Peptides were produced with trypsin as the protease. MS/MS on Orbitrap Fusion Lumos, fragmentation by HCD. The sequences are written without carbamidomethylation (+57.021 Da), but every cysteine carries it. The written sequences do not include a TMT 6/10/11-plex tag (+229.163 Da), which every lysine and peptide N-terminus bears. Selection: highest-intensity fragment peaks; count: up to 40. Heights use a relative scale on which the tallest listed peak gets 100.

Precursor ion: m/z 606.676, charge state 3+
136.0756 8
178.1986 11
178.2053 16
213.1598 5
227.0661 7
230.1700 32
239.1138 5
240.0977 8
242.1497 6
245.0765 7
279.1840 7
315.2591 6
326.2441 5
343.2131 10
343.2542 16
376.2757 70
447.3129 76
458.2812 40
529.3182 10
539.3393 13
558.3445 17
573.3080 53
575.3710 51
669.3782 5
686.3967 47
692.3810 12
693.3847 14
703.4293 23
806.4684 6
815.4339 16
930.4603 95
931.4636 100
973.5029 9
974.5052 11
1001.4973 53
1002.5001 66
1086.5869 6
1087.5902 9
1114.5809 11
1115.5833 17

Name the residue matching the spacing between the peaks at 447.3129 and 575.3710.
A difference of 128.0581 is observed; it matches glutamine (Q), residue mass 128.0586.

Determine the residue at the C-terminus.
Lysine, written K.

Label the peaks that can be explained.
230.1700 intact tag, 242.1497 int. LQ, 315.2591 a1+, 343.2542 b1+, 376.2757 y1+, 447.3129 y2+, 529.3182 b3+, 558.3445 y3-NH3+, 575.3710 y3+, 686.3967 y4-NH3+, 703.4293 y4+

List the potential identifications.
LADLECALQQAK
Match confidence: very strong
Other contenders: none close

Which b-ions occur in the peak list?
b1 and b3.